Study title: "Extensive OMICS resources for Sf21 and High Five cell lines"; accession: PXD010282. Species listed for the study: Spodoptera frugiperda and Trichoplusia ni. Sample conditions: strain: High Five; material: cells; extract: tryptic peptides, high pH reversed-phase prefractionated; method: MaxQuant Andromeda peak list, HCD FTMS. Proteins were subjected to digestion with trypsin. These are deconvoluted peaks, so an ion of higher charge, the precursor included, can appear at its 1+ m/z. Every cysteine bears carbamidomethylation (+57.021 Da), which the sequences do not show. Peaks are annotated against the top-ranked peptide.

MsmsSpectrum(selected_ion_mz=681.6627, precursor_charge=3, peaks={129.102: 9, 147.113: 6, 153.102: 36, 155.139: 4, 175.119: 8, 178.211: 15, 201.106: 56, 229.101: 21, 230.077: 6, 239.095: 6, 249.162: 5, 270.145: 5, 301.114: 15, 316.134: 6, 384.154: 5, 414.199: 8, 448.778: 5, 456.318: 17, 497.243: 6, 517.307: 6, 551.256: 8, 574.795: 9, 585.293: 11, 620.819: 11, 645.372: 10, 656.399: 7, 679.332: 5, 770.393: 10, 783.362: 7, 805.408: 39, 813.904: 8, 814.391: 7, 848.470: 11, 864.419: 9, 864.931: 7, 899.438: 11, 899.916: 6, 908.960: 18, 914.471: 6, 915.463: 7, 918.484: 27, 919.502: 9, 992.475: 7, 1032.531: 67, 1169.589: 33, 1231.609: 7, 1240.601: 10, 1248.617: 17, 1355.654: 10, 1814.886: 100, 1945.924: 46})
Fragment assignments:
175.119 → y_1+ +R
517.307 → y_5+
645.372 → y_6+ +Q
805.408 → y_7+ +C
918.484 → y_8+ +L
1032.531 → y_9+ +N
1169.589 → y_10+ +H
585.293 → y_10++
1240.601 → y_11+ +A
620.819 → y_11++
1355.654 → y_12+ +D
770.393 → y_14++ +AL
813.904 → y_15++ +S
864.419 → y_16++ +T
1814.886 → y_17+ +S
1945.924 → y_18+ +M
229.101 → b_2+ +PM
316.134 → b_3+ +S
899.438 → y_17-NH3++
201.106 → a_2+
Candidates, best first: {"PMSTSALDAHNLCQSIAAR": "99%"}
Modifications: only the fixed ones | Chemical formula: C83H139N27O29S2 | Calculated monoisotopic mass: 2041.9673 Da | Precursor error: -0.5 ppm | Explained intensity: 63% | Bonds covered: 14 of 18 | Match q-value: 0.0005 | Protein: MOG interacting and ectopic P-granules protein 1 (LOC113496516, A0A7E5VT87) | Taxon: Trichoplusia ni | Residues the ladder does not order: A6-L7, S15-A18